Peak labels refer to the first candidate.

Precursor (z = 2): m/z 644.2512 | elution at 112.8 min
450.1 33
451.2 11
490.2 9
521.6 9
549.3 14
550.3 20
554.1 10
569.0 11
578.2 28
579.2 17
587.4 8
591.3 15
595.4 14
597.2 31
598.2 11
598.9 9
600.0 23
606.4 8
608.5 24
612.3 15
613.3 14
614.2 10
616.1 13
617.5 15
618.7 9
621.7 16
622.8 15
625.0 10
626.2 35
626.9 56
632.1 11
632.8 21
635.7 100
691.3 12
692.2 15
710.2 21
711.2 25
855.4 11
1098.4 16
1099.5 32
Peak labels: y3 at 450.1; y4 at 578.2; y5 at 691.3; y8 at 1098.4; b4 at 597.2; b5 at 710.2; b5-H2O at 692.2; p-H2O++ at 635.7; y3 isotope at 451.2; b4 isotope at 598.2
Assignment: [Acetyl]-M[Oxidation]EDYLQDC[Carbamidomethyl]R (confidence 0.98)
Modifications: acetylation on the N-terminus, oxidation on M1 and carbamidomethylation on C8 | Formula: C51H78N14O21S2 | Calculated mass: 1286.4907 Da | Matched intensity: 36% | Cleavages seen: 4 of 8 | Neutral mass: 1286.488 Da | Order not fixed by the main ion series: E2-Y4, D7-R9

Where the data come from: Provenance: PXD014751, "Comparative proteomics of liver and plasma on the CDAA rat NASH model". Sample origin: Rattus norvegicus. Experimental condition: strain: Han Wistar (RjHan:WI); time: 12 weeks on diet; diet: CDAA and CSAA animals mixed in one TMT plex. The digestion used trypsin. Peptides were fragmented with CID and the spectra were recorded on Orbitrap Fusion Lumos. The fragment scans are low resolution (about ±0.5 m/z).